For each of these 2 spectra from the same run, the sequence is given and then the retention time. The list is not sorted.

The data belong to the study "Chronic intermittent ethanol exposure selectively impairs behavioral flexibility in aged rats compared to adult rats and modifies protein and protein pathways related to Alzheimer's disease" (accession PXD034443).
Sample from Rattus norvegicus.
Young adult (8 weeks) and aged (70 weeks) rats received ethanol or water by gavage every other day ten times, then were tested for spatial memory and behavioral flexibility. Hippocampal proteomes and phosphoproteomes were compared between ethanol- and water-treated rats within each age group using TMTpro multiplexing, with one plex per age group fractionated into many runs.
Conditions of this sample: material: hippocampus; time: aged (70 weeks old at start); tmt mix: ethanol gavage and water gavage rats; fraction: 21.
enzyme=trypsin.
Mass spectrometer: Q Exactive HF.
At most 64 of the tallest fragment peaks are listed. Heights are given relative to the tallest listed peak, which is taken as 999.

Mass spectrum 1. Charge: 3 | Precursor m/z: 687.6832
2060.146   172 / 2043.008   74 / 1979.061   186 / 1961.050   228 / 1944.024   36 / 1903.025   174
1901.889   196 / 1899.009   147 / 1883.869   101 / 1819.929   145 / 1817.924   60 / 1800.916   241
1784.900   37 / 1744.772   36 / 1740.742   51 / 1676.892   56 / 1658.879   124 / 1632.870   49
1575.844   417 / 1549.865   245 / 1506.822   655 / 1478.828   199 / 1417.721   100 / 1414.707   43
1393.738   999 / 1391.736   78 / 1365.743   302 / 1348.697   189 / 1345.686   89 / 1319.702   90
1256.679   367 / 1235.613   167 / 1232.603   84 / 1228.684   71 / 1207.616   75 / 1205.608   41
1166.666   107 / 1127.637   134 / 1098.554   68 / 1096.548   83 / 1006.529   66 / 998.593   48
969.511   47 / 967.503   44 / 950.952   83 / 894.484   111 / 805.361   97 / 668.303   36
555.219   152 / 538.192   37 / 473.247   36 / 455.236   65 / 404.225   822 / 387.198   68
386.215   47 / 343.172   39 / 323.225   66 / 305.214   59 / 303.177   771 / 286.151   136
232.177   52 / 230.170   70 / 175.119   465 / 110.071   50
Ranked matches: {"[+304.2071]-C[+57.0215]TK[+304.2071]EEHLC[+47.9847]TQR": "highly likely, 90%"}
Interpreted peaks: immonium H = 110.071, y1 = 175.119, y2-NH3 = 286.151, y2 = 303.177, whole tag = 305.214, y3-H2O = 386.215, y3-NH3 = 387.198, y3 = 404.225, y4-NH3 = 538.192, y4 = 555.219, y5 = 668.303, y6 = 805.361, b3 = 998.593, b4 = 1127.637, a5 = 1228.684, b5 = 1256.679, a6 = 1365.743, b6 = 1393.738, a7 = 1478.828, b7 = 1506.822
Eluted at 27.2 min

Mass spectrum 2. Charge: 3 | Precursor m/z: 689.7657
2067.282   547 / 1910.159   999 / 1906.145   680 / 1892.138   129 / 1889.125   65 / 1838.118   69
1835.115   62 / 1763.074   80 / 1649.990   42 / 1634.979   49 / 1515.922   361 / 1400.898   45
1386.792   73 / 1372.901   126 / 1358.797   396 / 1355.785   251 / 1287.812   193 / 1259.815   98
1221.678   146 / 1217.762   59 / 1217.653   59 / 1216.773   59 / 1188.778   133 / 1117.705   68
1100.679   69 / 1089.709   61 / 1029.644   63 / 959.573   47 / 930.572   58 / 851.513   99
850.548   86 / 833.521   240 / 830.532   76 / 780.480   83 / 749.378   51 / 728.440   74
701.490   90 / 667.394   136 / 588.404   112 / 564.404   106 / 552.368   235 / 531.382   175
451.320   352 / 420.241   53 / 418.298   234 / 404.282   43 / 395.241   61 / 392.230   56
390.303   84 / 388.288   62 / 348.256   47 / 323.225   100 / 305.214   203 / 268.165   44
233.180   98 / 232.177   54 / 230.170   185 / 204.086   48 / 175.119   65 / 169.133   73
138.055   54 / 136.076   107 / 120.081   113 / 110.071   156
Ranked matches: {"[+304.2071]-ILYRPVAVALDTK[+304.2071]": "almost certain, 99%"}
Interpreted peaks: immonium Y = 136.076, PVA internal = 268.165, whole tag = 305.214, a1 = 390.303, b1 = 418.298, y1 = 451.320, b2 = 531.382, y2 = 552.368, y3 = 667.394, y4 = 780.480, b4-NH3 = 833.521, b4 = 850.548, y5 = 851.513, b5-NH3 = 930.572, b6-NH3 = 1029.644, a7 = 1089.709, b7-NH3 = 1100.679, b7 = 1117.705, a8 = 1188.778, b8 = 1216.773, a9 = 1259.815, b9 = 1287.812, a10 = 1372.901, b10 = 1400.898, b11 = 1515.922, y12 = 1649.990, precursor = 2067.282
Eluted at 73.7 min